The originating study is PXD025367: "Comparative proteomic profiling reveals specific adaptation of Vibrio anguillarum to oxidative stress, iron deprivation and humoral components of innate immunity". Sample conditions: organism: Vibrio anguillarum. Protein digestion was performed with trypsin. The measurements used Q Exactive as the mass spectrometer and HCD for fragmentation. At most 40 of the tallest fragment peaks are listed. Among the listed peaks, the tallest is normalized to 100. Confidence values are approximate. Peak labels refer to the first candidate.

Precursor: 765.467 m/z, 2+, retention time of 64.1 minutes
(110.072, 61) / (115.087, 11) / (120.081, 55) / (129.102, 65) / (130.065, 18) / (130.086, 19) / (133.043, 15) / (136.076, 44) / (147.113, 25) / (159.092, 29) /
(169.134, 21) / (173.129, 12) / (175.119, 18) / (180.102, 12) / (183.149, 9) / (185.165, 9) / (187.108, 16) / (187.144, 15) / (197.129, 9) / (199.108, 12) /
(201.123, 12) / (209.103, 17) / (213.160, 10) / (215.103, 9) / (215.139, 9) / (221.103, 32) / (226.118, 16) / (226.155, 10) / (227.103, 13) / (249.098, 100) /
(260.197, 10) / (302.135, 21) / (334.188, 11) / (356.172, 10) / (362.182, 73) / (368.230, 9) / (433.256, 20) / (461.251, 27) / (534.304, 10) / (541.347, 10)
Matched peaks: 249.098 b2; 362.182 b3; 129.102 y1-18; 110.072 immonium H; 221.103 a2; 159.092 immonium W; 461.251 b4; 147.113 y1; 433.256 a4; 130.086 y1-17; 334.188 a3; 213.160 internal LV; 260.197 y2; 185.165 internal LV-28
Suggested sequence: [Gln->pyro-Glu]-QHLVLGLLWQVIK (90%)
Formula: C75H120N18O16 | Monoisotopic mass: 1528.9130 Da | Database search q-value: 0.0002 | Order not shown by the fragments: Q1-H2, L5-V11